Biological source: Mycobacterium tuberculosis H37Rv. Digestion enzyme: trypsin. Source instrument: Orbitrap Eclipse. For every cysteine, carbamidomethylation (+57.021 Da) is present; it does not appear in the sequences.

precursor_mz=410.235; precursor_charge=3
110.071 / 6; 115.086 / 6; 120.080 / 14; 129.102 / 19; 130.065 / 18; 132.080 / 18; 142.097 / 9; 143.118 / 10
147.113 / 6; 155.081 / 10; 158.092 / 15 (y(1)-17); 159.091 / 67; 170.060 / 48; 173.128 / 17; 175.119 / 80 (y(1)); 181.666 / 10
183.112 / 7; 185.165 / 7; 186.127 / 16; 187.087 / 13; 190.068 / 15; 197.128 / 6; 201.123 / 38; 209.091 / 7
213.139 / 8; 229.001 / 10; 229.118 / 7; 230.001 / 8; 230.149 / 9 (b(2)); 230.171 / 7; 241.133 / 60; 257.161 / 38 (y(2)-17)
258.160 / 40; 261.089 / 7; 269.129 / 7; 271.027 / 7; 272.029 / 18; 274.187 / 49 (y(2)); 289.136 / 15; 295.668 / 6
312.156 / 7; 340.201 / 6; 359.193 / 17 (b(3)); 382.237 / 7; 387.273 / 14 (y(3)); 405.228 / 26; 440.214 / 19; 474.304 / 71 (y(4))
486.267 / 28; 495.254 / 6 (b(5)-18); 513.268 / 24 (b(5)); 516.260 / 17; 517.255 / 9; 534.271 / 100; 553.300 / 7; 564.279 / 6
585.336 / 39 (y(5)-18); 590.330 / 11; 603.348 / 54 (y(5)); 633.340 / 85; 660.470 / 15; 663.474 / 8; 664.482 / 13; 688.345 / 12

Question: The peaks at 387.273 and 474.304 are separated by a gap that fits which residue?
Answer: Observed 87.031, residue mass 87.032, matched to serine (S).

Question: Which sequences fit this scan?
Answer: TKEPGIESIVR [0.99]

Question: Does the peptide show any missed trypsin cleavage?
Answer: 1, after K2.

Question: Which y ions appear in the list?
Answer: y1, y2, y3, y4 and y5.